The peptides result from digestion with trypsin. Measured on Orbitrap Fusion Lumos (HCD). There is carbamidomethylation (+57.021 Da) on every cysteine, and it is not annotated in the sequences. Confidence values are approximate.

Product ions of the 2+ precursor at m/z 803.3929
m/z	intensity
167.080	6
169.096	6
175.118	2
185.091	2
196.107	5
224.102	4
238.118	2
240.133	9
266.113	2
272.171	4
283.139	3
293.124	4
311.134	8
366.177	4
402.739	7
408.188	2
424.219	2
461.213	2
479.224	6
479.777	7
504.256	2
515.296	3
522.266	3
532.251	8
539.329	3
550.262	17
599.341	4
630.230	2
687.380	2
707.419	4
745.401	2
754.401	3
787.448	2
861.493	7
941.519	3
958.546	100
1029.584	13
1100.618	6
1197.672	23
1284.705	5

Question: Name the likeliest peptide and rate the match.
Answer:
- GS(ph)PSPAAPGPPAGPLPR: 0.95
- GSPS(ph)PAAPGPPAGPLPR: 0.05
Same sequence; the site is what is uncertain.

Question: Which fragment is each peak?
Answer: 958.546 is y10, 1197.672 is y13, 550.262 is b7-H3PO4, 1029.584 is y11, 240.133 is PAA internal, 311.134 is b4-H3PO4, 861.493 is y9, 402.739 is y8++, 479.777 is y10++, 167.080 is PS-H2O internal, 169.096 is PA internal, 1100.618 is y12, 479.224 is b6-H3PO4, 1284.705 is y14, 224.102 is b3-H3PO4, 272.171 is y2, 599.341 is y13++, 707.419 is y7, 539.329 is y5, 941.519 is y10-NH3, 515.296 is y11++, 754.401 is parent-H3PO4++, 408.188 is b5-H3PO4, 787.448 is y8-NH3, 175.118 is y1, 424.219 is PSPAA internal, 630.230 is b7-H2O, 185.091 is PS internal

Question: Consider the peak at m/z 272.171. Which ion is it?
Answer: For m/z 272.171, the assignment is y2: the last 2 residues (PR), charge 1+.